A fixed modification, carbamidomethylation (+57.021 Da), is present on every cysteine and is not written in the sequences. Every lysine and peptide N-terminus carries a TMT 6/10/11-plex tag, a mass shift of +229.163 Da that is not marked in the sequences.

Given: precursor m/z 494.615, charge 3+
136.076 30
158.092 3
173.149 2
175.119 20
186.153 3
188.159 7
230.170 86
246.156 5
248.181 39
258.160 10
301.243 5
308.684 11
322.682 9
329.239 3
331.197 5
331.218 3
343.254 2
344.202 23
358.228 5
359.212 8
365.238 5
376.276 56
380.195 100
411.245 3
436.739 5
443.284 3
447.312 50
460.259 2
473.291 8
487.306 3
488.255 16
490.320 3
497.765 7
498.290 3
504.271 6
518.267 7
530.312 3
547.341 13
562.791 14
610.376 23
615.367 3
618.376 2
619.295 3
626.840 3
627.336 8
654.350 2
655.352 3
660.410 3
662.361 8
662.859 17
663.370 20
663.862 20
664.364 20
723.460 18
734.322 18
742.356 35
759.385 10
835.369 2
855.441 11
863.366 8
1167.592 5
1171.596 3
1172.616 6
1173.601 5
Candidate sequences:
  EREDLYAK: 0.99
PTMs: only the fixed ones; Monoisotopic mass: 1480.8291 Da; Explained intensity: 55%; Bonds covered: 7 of 7; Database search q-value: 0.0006; Residues the ladder does not order: none
Explained peaks:
136.076 30 imm. Y
158.092 3 n/a
173.149 2 n/a
175.119 20 n/a
186.153 3 n/a
188.159 7 n/a
230.170 86 cleaved tag
246.156 5 n/a
248.181 39 n/a
258.160 10 b2++
301.243 5 n/a
308.684 11 n/a
322.682 9 b3++
329.239 3 n/a
331.197 5 n/a
331.218 3 a1
343.254 2 n/a
344.202 23 n/a
358.228 5 n/a
359.212 8 b1
365.238 5 n/a
376.276 56 y1
380.195 100 b4++
411.245 3 n/a
436.739 5 b5++
443.284 3 n/a
447.312 50 y2
460.259 2 n/a
473.291 8 n/a
487.306 3 n/a
488.255 16 n/a
490.320 3 n/a
497.765 7 n/a
498.290 3 b2-NH3
504.271 6 n/a
518.267 7 b6++
530.312 3 n/a
547.341 13 n/a
562.791 14 n/a
610.376 23 y3
615.367 3 n/a
618.376 2 n/a
619.295 3 n/a
626.840 3 n/a
627.336 8 n/a
654.350 2 n/a
655.352 3 n/a
660.410 3 n/a
662.361 8 n/a
662.859 17 n/a
663.370 20 n/a
663.862 20 n/a
664.364 20 n/a
723.460 18 y4
734.322 18 n/a
742.356 35 b4-NH3
759.385 10 b4
835.369 2 n/a
855.441 11 b5-NH3
863.366 8 n/a
1167.592 5 n/a
1171.596 3 n/a
1172.616 6 n/a
1173.601 5 n/a

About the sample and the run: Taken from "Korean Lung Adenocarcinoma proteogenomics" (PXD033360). The material is from Homo sapiens. The sample: material: lung tissue; clinical group: never-smoker lung adenocarcinoma without EGFR or ALK alteration; extract: tryptic peptides, high-pH reversed-phase fraction, global proteome; fraction: 23. Proteins were subjected to digestion with trypsin. Spectra from Q Exactive, fragmentation method HCD.